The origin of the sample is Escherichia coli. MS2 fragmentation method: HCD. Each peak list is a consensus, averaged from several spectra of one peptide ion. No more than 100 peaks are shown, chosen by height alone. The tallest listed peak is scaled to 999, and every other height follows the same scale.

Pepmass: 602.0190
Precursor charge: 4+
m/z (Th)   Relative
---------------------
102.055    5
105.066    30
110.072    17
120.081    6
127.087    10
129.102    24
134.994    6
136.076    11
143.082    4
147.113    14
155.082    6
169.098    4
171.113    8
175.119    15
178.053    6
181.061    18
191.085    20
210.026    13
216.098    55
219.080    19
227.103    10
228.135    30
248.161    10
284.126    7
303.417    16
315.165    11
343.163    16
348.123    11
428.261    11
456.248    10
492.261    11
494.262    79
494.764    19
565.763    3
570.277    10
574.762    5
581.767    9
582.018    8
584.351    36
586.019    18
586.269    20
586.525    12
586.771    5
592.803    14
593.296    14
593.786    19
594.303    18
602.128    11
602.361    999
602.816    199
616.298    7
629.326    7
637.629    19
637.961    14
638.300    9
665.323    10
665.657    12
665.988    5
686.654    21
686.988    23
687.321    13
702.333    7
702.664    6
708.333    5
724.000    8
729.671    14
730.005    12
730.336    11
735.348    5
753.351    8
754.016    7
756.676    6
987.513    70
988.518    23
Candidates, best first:
1. M(+15.99)AEFGSC(+57.02)HRNEPSGSLHGLM(+15.99)R (0.90)
Modified residues: oxidation on M1, carbamidomethylation on C7 and oxidation on M20
Explained intensity: 15%
From protein: Threonine--tRNA ligase (thrS, P0A8M3)
Organism: Escherichia coli
Order not fixed by the main ion series: G5-L16, G18-M20
Assignments: {"102.055": "Imm-E", "110.072": "Imm-H", "120.081": "Imm-F", "155.082": "b(2)-64", "175.119": "y(1)", "191.085": "a(2)", "219.080": "b(2)", "284.126": "b(3)-64", "315.165": "y(5)(2+)", "348.123": "b(3)", "428.261": "y(4)-64", "492.261": "y(4)", "586.019": "p-64(4+)", "586.269": "p-64(4+) iso1", "586.525": "p-64(4+) iso2", "586.771": "p-64(4+) iso3", "629.326": "y(5)", "637.629": "y(17)(3+)", "637.961": "y(17)(3+) iso1", "638.300": "y(17)(3+) iso2", "686.654": "y(18)(3+)", "686.988": "y(18)(3+) iso1", "687.321": "y(18)(3+) iso2", "729.671": "y(19)(3+)", "730.005": "y(19)(3+) iso1", "730.336": "y(19)(3+) iso2", "753.351": "y(20)(3+)"}